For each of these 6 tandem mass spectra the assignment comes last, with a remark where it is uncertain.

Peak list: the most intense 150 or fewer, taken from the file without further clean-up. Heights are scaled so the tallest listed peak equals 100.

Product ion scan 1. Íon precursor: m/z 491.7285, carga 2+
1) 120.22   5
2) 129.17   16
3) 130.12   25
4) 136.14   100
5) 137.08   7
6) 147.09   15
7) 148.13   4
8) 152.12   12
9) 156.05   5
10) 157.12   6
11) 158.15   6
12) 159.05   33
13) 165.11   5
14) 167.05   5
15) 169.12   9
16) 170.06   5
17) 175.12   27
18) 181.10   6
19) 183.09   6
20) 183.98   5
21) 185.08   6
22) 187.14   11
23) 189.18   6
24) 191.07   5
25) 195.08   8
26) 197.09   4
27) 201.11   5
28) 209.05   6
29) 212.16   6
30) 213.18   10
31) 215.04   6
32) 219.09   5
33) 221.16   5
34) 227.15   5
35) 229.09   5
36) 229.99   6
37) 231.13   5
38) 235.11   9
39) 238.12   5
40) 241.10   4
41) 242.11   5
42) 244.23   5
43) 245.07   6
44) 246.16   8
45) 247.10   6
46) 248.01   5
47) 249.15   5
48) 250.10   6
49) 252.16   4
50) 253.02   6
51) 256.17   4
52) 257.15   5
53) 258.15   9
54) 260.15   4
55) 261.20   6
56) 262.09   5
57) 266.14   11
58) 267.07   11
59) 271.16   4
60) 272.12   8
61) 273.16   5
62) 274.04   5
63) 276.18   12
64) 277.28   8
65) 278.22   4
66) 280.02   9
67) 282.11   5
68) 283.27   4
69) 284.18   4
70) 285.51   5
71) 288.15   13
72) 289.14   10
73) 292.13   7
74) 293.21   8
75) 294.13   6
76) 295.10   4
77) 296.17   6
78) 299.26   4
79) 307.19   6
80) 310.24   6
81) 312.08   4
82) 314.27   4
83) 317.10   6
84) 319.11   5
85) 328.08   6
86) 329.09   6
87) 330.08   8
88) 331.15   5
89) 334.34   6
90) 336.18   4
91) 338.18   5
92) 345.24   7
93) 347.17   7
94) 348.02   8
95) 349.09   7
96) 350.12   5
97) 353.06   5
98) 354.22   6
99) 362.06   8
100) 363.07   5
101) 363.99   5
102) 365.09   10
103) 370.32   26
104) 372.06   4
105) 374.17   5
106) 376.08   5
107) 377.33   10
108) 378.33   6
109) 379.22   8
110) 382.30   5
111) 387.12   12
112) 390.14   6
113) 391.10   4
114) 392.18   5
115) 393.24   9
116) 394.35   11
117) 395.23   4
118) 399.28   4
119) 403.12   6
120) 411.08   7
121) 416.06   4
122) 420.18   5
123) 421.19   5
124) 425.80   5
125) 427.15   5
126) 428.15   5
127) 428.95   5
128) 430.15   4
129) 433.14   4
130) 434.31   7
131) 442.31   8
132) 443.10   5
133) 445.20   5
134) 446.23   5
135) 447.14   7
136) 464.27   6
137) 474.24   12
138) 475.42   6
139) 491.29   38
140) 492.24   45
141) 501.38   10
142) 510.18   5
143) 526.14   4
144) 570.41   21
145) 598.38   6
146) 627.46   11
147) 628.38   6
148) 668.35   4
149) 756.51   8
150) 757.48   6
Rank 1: GAWS(+79.97)NVLR (confident)
Fragment ions:
immonium W	159.05
y(1)	175.12
y(3)-NH3	370.32
y(5)-H3PO4	570.41
b(2)	129.17
y(2)	288.15
y(3)	387.12
y(4)	501.38
y(6)-H3PO4	756.51
y(5)	668.35

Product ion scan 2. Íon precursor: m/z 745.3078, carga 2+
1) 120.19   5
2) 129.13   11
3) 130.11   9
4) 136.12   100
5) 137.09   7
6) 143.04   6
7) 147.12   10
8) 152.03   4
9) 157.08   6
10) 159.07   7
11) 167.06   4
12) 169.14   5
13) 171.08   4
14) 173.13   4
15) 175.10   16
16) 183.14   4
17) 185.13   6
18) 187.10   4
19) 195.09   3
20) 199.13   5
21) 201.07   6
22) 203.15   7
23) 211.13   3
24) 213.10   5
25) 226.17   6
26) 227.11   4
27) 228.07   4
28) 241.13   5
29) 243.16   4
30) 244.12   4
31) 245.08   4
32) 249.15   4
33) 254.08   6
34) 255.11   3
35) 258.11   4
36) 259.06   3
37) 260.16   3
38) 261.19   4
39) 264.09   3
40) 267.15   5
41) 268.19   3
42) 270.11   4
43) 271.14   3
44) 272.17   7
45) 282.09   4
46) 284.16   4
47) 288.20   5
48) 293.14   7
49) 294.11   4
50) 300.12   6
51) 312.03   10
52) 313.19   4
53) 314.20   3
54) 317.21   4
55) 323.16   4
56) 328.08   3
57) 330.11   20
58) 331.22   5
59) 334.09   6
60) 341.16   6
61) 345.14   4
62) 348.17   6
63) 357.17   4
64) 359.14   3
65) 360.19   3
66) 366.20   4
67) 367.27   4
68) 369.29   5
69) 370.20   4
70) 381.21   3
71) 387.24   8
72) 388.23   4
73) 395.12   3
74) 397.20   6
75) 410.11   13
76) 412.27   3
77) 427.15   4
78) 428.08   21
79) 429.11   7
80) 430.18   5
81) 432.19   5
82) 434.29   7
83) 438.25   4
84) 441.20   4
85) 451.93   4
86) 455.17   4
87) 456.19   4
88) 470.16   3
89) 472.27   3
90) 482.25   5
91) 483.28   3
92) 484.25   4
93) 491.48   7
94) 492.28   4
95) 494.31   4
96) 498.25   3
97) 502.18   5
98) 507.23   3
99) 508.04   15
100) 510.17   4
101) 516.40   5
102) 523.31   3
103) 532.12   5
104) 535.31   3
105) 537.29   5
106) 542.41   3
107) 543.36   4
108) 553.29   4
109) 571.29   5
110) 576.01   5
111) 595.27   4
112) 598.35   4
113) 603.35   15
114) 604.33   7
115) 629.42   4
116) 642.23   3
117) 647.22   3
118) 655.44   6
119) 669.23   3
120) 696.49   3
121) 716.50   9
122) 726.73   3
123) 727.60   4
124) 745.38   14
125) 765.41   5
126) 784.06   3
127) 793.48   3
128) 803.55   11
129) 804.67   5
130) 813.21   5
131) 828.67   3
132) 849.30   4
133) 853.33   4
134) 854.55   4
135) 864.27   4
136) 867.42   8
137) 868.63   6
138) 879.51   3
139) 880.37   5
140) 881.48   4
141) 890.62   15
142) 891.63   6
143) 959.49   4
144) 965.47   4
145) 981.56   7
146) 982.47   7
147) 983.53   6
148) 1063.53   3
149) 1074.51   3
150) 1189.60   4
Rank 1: no peptide assigned

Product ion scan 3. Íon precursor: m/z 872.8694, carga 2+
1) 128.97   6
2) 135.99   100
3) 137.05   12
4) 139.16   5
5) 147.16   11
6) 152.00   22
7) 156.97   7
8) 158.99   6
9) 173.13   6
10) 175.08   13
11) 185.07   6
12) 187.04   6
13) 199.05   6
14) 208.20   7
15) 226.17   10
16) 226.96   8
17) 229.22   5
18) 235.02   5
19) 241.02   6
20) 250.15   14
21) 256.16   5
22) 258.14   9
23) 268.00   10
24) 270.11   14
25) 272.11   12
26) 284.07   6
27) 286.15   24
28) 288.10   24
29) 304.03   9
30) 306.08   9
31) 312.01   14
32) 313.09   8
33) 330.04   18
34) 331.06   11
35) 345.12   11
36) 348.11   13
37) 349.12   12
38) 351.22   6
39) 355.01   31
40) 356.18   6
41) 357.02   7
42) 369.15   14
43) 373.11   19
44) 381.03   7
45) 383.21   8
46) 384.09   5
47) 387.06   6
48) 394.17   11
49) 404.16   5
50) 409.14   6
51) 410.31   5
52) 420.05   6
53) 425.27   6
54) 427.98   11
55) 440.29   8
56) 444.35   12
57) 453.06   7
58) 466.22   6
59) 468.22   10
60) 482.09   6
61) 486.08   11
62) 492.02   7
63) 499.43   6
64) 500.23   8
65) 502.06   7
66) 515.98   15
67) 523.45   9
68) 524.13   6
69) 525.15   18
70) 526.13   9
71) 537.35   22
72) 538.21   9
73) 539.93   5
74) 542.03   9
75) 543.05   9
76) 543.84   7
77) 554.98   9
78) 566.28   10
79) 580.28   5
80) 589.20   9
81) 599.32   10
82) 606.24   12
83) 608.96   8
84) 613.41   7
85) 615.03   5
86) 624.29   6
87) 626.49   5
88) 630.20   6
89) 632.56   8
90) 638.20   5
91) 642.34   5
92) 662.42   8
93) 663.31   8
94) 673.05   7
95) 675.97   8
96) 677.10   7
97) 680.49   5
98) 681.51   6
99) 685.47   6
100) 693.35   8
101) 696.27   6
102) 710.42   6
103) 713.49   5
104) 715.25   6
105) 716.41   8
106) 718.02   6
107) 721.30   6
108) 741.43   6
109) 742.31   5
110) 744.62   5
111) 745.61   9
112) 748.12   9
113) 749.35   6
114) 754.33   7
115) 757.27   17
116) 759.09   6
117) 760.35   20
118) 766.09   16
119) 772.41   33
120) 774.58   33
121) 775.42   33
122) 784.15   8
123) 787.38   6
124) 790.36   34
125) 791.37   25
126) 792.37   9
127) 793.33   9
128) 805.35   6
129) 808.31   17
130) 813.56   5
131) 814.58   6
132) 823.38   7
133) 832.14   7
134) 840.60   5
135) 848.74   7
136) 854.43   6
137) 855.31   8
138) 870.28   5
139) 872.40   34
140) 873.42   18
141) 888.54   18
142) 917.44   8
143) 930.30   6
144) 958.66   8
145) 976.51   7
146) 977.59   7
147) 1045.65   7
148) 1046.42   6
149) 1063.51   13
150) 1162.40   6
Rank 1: SSES(+79.97)LSSVPSS(+79.97)PHRK (tentative); or SS(+79.97)ESLSSVPSS(+79.97)PHRK (doubtful); or SSES(+79.97)LSSVPS(+79.97)SPHRK (doubtful); or S(+79.97)SESLSSVPSS(+79.97)PHRK (doubtful)
Positional isomers that this scan does not fully resolve.
Fragment ions, assuming the first:
y(7)-H3PO4	790.36
b(3)-H2O or y(2)-NH3	286.15
y(4)	537.35
b(4)-H3PO4	373.11
y(7)	888.54
b(2)	175.08
y(10)-H3PO4	1063.51
y(5)-H3PO4	606.24
y(1) or a(2)	147.16
b(5)-H2O	566.28
b(3)	304.03
y(4) 13C	538.21
y(3)	440.29
y(6)-H3PO4	693.35
b(4)-H2O	453.06
y(9)-H3PO4	976.51

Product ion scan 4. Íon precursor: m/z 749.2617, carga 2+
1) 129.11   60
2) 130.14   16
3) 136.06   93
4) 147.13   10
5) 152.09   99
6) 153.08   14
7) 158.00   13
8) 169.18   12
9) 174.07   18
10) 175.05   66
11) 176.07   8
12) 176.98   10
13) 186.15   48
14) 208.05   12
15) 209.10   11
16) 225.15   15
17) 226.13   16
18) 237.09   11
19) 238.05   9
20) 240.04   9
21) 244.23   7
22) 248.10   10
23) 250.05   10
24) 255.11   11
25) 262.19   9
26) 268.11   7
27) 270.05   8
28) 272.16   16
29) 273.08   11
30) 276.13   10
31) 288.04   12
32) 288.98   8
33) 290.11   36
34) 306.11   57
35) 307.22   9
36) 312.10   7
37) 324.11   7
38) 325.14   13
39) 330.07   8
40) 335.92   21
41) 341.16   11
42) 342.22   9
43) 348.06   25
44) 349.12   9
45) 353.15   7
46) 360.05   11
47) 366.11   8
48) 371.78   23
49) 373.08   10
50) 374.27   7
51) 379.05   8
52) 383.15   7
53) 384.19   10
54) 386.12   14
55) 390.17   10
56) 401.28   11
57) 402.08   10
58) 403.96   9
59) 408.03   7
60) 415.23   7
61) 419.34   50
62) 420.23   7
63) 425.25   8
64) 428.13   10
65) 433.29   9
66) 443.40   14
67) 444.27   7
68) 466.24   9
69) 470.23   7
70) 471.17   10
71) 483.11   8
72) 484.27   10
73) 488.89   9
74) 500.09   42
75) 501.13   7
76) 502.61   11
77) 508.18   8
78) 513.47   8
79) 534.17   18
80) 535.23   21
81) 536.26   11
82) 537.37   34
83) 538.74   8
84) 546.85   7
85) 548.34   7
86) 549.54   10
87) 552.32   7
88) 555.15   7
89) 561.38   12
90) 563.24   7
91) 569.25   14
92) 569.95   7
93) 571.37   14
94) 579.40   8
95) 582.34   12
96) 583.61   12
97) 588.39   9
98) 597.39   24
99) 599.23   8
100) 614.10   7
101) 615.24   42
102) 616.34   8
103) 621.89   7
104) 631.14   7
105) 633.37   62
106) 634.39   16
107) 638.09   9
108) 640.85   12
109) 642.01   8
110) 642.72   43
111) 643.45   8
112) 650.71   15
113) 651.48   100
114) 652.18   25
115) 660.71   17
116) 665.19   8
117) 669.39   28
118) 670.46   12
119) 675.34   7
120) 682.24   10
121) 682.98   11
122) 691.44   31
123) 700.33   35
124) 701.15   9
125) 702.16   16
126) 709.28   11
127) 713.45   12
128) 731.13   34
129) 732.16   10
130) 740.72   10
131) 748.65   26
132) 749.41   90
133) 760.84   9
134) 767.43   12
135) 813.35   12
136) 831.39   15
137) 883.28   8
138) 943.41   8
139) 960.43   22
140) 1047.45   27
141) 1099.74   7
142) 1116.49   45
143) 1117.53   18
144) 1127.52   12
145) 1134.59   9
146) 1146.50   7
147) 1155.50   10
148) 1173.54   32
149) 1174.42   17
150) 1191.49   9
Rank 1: KGS(+79.97)SEES(+79.97)VDEDR (leaning); or KGSS(+79.97)EES(+79.97)VDEDR (doubtful)
Positional isomers that this scan does not fully resolve.
Fragment ions, assuming the first:
y(1)	175.05
y(5)	633.37
y(3)	419.34
b(2)	186.15
y(2)	290.11
precursor-H3PO4^2	700.33
y(9)-H3PO4	1047.45
y(8)-H3PO4	960.43
y(4)	534.17
y(5) 13C	634.39
y(7)-H3PO4	831.39
b(5)	569.25
a(3)	325.14
b(7)-H3PO4	767.43
b(2)-NH3	169.18
b(3)-H3PO4	255.11
b(5)-H3PO4	471.17
y(3) 13C	420.23
b(5)-NH3	552.32
b(3)	353.15

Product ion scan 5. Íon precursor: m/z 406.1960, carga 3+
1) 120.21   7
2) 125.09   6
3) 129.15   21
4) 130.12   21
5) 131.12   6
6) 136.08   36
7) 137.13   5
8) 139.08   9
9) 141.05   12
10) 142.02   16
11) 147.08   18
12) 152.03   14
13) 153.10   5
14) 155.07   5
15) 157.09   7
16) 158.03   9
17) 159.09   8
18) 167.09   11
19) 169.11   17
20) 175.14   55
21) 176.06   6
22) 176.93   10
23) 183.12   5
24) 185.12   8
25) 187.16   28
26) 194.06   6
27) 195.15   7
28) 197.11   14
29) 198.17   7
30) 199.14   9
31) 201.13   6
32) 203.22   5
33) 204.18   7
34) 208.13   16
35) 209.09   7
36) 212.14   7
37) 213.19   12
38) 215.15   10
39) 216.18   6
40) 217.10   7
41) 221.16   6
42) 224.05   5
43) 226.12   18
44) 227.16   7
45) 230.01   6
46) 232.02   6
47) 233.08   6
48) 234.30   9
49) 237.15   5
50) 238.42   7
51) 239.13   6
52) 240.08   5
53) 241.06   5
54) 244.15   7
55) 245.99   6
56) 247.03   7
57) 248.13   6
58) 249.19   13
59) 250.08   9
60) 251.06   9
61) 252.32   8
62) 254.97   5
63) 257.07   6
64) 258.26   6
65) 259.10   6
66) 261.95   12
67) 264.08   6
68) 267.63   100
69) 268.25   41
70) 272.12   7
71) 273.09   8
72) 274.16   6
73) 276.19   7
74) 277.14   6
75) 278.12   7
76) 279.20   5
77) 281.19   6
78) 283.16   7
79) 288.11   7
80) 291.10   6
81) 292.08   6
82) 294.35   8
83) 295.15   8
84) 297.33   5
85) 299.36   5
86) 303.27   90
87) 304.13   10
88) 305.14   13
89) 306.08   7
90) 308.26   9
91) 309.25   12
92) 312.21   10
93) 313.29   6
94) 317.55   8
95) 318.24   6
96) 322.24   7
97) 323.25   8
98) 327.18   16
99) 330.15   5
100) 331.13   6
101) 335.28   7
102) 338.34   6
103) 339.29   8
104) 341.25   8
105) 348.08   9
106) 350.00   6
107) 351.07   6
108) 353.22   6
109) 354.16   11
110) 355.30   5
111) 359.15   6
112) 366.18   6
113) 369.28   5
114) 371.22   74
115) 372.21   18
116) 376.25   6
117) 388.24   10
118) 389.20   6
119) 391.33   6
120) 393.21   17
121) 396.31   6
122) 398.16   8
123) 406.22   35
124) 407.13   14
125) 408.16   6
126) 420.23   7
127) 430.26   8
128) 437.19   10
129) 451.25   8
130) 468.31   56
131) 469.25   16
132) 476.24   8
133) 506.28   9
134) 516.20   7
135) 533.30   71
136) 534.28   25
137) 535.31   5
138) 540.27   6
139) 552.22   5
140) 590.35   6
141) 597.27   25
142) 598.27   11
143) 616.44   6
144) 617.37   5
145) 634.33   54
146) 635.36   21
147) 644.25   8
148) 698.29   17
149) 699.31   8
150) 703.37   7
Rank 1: APQTS(+79.97)SPPPVR (tentative); or APQTSS(+79.97)PPPVR (doubtful); or APQT(+79.97)SSPPPVR (doubtful)
Positional isomers that this scan does not fully resolve.
Fragment ions, assuming the first:
y(3)	371.22
y(4)	468.31
y(1)	175.14
y(3) 13C	372.21
b(2)	169.11
y(4) 13C	469.25
a(2)	141.05
b(5)-H3PO4^2	234.30
b(4)	398.16

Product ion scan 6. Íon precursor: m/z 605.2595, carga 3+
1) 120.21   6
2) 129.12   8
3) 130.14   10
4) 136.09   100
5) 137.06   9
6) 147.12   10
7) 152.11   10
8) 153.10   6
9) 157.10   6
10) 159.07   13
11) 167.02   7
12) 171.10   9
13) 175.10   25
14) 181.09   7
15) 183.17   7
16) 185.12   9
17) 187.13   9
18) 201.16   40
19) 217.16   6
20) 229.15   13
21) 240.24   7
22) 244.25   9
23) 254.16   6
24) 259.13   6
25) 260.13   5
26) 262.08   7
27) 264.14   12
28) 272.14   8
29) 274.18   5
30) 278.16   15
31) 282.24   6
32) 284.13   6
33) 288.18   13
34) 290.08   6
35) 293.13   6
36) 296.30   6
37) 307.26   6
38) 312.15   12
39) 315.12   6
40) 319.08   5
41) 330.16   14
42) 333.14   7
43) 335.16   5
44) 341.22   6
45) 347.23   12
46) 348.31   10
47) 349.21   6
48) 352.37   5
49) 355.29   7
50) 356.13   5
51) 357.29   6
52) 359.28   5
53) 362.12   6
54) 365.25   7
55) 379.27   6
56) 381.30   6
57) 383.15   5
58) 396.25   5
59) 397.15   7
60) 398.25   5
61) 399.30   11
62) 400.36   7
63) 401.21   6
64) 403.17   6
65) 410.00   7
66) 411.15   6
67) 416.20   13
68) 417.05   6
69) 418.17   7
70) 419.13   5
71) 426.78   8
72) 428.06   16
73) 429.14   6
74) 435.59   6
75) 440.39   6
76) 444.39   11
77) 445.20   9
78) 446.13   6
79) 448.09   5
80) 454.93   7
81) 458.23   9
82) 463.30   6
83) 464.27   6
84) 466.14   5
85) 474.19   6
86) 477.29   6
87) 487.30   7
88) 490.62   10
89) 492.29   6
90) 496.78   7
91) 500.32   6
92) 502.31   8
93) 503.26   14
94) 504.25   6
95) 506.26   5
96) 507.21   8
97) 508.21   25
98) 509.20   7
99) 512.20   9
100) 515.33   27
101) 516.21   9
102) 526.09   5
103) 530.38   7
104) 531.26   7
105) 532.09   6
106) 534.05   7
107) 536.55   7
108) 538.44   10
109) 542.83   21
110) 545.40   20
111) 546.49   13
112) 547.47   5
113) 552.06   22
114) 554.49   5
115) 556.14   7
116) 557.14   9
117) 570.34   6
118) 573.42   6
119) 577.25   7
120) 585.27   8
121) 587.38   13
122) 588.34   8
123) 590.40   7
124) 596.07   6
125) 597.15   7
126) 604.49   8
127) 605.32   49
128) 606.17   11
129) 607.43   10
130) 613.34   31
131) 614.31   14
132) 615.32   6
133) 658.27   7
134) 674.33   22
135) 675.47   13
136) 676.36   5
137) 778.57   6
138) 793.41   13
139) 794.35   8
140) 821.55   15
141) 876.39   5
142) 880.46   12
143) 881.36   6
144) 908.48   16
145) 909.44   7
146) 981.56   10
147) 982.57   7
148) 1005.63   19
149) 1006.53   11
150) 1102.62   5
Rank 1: T(+79.97)PPS(+79.97)PAPPSFEEQLR picked at isotope +1 (confident)
Fragment ions:
b(6)-H3PO4	613.34
y(1)	175.10
y(9)^2	552.06
y(5)	674.33
y(4)	545.40
y(8)	1005.63
y(7)	908.48
b(3)-H3PO4	278.16
y(6)	821.55
b(6)-H3PO4 13C	614.31
y(8)^2	503.26
y(2)	288.18
y(10)^2	587.38
y(3)	416.20
y(8) 13C	1006.53
y(3)-NH3	399.30
b(2)-H3PO4	181.09
y(7) 13C	909.44
y(9)	1102.62

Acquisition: Sample origin: Mus musculus. Acquisition instrument: Orbitrap Fusion Lumos. MS2 resolution: low (0.5 m/z tolerance).